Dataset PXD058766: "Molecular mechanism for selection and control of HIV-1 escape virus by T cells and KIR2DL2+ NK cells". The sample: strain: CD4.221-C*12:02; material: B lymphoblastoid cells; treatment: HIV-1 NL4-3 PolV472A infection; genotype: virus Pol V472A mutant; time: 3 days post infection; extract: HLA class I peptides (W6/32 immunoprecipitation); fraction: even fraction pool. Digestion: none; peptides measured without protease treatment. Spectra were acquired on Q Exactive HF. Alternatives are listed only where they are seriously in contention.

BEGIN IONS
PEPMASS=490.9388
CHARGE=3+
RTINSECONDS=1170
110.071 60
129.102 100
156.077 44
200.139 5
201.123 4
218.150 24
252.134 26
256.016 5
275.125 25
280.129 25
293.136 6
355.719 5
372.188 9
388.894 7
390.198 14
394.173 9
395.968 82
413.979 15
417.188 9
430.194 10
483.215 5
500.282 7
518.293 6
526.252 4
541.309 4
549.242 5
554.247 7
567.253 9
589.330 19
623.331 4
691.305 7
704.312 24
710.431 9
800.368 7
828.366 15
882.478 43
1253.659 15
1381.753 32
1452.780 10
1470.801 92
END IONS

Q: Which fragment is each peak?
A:
y2+	218.150
y4+	390.198
y5+	518.293
y6+	589.330
y12++	623.331
b6+	710.431
b6++	355.719
b8+	882.478
b10++	541.309
b12+	1253.659
b13+	1381.753
y2-H2O+	200.139
y2-NH3+	201.123
y4-H2O+	372.188
y5-H2O+	500.282
precursor+	1470.801

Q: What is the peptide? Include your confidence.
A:
- PKRKAEGDAKGDKA - 0.98

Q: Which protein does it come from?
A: Non-histone chromosomal protein HMG-17 (HMGN2, P05204, Homo sapiens), residues 2 to 15.